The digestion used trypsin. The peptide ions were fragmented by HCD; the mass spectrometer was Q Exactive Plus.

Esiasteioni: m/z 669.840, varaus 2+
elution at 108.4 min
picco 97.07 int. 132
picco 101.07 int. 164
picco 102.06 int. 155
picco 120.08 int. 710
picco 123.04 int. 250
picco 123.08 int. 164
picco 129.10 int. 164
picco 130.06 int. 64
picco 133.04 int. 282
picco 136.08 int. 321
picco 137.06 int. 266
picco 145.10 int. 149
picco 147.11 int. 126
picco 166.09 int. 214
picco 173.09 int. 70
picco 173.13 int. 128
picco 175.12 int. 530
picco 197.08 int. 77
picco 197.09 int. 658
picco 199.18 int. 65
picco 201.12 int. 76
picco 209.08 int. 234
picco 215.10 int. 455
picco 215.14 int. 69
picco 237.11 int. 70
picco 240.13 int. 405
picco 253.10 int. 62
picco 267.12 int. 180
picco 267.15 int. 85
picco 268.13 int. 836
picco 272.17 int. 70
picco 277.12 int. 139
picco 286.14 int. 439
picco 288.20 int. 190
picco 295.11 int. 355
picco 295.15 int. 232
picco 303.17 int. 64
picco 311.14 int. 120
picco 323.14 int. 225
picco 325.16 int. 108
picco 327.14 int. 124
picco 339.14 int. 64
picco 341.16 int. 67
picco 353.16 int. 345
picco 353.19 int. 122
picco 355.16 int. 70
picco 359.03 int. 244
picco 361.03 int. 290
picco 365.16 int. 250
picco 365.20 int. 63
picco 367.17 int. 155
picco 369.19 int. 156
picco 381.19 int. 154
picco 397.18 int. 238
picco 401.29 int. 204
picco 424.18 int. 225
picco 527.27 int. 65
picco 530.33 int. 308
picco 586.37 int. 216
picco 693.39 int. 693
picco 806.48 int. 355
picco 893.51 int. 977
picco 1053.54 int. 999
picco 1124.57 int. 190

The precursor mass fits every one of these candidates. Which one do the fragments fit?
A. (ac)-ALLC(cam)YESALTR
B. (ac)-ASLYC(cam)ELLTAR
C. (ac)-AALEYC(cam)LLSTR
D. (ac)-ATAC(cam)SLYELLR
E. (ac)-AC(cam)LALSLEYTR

Pick D, (ac)-ATAC(cam)SLYELLR.

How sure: 99%
Assigned peaks: E immonium (102.06), C(cam) immonium (133.04), Y immonium (136.08), int(TA-CO) (145.10), int(TA) (173.09), int(SL-CO) (173.13), y1 (175.12), b2-H2O (197.09), int(SL) (201.12), b2 (215.10), b3-H2O (268.13), b3 (286.14), y2 (288.20), y3 (401.29), y8^2+ (527.27), y4 (530.33), y5 (693.39), y6 (806.48), y7 (893.51), y8 (1053.54), y9 (1124.57)